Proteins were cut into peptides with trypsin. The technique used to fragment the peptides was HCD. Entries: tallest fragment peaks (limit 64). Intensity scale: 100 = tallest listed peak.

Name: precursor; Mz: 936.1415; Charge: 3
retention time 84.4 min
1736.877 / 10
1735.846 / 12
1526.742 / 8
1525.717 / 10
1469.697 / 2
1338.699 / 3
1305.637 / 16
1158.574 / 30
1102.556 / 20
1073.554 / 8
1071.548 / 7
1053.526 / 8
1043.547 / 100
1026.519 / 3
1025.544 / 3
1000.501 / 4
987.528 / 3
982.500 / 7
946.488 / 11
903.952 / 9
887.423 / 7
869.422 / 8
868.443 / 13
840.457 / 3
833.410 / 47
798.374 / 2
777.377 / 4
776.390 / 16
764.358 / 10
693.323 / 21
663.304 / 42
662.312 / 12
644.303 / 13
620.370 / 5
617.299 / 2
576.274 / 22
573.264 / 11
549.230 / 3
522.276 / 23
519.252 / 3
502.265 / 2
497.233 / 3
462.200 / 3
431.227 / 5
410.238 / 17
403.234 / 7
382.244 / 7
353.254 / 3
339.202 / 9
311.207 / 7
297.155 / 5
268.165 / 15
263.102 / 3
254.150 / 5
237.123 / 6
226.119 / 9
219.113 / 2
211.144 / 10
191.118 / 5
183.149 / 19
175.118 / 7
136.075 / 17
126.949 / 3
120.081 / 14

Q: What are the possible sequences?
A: AFDGASLPGAIAPLGYFDPLGLSGSQER
Confidence in the match: 99%

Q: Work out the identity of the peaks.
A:
m/z 120.081: immonium F
m/z 136.075: immonium Y
m/z 175.118: y1
m/z 183.149: int(LP-28)
m/z 191.118: a2
m/z 211.144: int(LP)
m/z 219.113: b2
m/z 226.119: int(PGA)
m/z 263.102: int(FD)
m/z 268.165: int(LPG)
m/z 339.202: int(LPGA)
m/z 410.238: int(PGAIA)
m/z 431.227: int(PLGY)
m/z 462.200: b5
m/z 519.252: y4
m/z 522.276: y10^2+
m/z 549.230: b6
m/z 576.274: y5
m/z 644.303: b7-18
m/z 662.312: b7
m/z 663.304: y6
m/z 693.323: int(PLGYFD)
m/z 776.390: y7
m/z 798.374: b9-18
m/z 833.410: y8
m/z 868.443: y16^2+
m/z 869.422: b10-18
m/z 887.423: b10
m/z 903.952: y17^2+
m/z 946.488: y9
m/z 982.500: b11-18
m/z 1000.501: b11
m/z 1025.544: y10-18
m/z 1026.519: y10-17
m/z 1043.547: y10
m/z 1053.526: b12-18
m/z 1071.548: b12
m/z 1158.574: y11
m/z 1305.637: y12
m/z 1338.699: b15
m/z 1525.717: y14
m/z 1735.846: y16

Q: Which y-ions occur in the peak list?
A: y1, y4, y5, y6, y7, y8, y9, y10, y11, y12, y14, y16 and y17.

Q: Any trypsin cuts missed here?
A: Count: 0.